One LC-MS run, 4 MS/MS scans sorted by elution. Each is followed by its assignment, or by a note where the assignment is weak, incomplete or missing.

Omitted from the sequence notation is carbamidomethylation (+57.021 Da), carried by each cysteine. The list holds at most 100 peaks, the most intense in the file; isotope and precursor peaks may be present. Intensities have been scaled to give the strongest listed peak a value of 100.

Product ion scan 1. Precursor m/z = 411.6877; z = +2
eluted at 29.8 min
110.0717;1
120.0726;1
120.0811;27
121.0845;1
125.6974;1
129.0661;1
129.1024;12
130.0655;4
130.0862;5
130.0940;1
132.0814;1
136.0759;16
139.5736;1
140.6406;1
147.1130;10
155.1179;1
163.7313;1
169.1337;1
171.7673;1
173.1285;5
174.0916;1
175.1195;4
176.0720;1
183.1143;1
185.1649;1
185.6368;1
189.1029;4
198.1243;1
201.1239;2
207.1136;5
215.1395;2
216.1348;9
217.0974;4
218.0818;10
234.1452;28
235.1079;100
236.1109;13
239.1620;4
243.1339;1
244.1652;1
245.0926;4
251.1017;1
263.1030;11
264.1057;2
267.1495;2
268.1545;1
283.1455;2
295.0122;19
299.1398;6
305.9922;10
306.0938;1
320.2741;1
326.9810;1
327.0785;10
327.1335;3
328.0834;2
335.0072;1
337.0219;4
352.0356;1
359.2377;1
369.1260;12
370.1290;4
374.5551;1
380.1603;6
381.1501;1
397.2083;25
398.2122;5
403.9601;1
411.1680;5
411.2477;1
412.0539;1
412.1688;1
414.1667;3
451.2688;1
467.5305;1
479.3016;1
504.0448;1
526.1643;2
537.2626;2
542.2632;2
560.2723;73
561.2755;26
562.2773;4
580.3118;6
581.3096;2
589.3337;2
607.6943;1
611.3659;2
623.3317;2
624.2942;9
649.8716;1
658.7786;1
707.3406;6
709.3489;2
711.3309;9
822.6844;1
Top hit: N[+0.9840]FYYSK (0.99)
Molecular formula: C40H51N7O12 | Calculated mass: 821.3596 Da | Precursor mass error: +1.6 ppm | Residues the ladder does not order: none
Peak labels: 235.1079 a2, 560.2723 y4, 234.1452 y2, 120.0811 immonium F, 561.2755 y4 M+1, 397.2083 y3, 136.0759 immonium Y, 236.1109 a2 M+1, 129.1024 y1-H2O, 263.1030 b2, 147.1130 y1, 216.1348 y2-H2O, 707.3406 y5, 299.1398 int YY-CO, 130.0862 y1-NH3, 398.2122 y3 M+1, 245.0926 b2-H2O, 562.2773 y4 M+2, 327.1335 int YY, 414.1667 int YYS, 542.2632 y4-H2O, 264.1057 b2 M+1, 121.0845 immonium F M+1, 251.1017 int YS

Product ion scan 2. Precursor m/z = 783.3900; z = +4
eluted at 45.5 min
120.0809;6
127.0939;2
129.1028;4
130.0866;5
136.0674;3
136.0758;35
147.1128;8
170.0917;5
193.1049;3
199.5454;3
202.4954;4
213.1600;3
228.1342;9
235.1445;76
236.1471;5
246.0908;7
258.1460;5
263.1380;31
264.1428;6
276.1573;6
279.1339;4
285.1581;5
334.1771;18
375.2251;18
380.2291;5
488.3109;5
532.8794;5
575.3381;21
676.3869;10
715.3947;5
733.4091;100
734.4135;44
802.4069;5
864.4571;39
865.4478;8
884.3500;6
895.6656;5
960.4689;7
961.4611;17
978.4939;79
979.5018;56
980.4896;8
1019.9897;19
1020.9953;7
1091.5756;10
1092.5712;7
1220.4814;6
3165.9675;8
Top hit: YVAVNLATSHPHYDEAGNVLNMGTSIVEK with an M+1 precursor (0.90)
Molecular formula: C137H213N37O45S | Calculated mass: 3128.5237 Da | Residues the ladder does not order: Y1-V2, V4-V19
Peak labels: 733.4091 y7, 978.4939 y9, 235.1445 a2, 979.5018 y9 M+1, 734.4135 y7 M+1, 864.4571 y8, 136.0758 immonium Y, 263.1380 b2, 575.3381 y5, 1019.9897 b19++, 375.2251 y3, 334.1771 b3, 961.4611 y9-NH3, 676.3869 y6, 1091.5756 y10, 228.1342 int NL, 147.1128 y1, 960.4689 y9-H2O, 1092.5712 y10 M+1, 246.0908 int NM, 264.1428 b2 M+1, 276.1573 y2, 236.1471 a2 M+1, 715.3947 y7-H2O, 488.3109 y4, 258.1460 y2-H2O, 130.0866 y1-NH3, 285.1581 int AVN, 129.1028 y1-H2O, 213.1600 int VL

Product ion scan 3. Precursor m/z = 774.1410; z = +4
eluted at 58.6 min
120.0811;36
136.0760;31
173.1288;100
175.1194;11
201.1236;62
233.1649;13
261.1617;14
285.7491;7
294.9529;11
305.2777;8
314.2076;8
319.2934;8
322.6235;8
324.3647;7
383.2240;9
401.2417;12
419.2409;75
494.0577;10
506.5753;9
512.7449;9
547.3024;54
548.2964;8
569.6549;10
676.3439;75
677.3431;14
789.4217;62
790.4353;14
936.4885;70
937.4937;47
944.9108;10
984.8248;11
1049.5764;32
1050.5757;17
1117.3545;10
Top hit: SLLSPSYYHSFGVTENYVIFLEQPFR (0.90)
Molecular formula: C147H209N33O41 | Calculated mass: 3092.5284 Da | Precursor mass error: +2.1 ppm | Residues the ladder does not order: S1-L2, P5-V18, P24-F25
Peak labels: 173.1288 a2, 676.3439 y5, 419.2409 y3, 936.4885 y7, 789.4217 y6, 201.1236 b2, 547.3024 y4, 937.4937 y7 M+1, 120.0811 immonium F, 1049.5764 y8, 136.0760 immonium Y, 1050.5757 y8 M+1, 261.1617 int IF, 677.3431 y5 M+1, 233.1649 int IF-CO, 401.2417 b4, 175.1194 y1, 383.2240 b4-H2O, 314.2076 b3

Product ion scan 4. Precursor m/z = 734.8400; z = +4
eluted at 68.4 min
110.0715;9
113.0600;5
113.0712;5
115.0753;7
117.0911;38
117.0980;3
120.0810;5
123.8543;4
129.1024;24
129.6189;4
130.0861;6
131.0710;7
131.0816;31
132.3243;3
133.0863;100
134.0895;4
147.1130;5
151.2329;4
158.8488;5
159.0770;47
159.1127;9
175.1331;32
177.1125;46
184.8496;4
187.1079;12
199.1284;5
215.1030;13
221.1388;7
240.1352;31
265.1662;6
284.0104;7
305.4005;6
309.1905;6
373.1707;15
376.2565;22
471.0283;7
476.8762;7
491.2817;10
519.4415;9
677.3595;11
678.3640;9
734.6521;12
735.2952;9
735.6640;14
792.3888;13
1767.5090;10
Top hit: ASVDVDMHM[+15.9949]DLHGLFITDMDWDTKK (0.35); ASVDVDM[+15.9949]HMDLHGLFITDMDWDTKK (0.30); ASVDVDMHMDLHGLFITDM[+15.9949]DWDTKK (0.20)
The peaks do not settle the modification site.
Peak labels, taking the likeliest candidate: 159.0770 b2, 131.0816 a2, 240.1352 b3-H2O, 129.1024 y1-H2O, 376.2565 y3, 373.1707 b4, 792.3888 y6, 677.3595 y5, 491.2817 y4, 678.3640 y5 M+1, 110.0715 immonium H, 130.0861 y1-NH3, 120.0810 immonium F, 147.1130 y1

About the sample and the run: Sample: Homo sapiens. enzyme=trypsin. How were the ions fragmented? By HCD.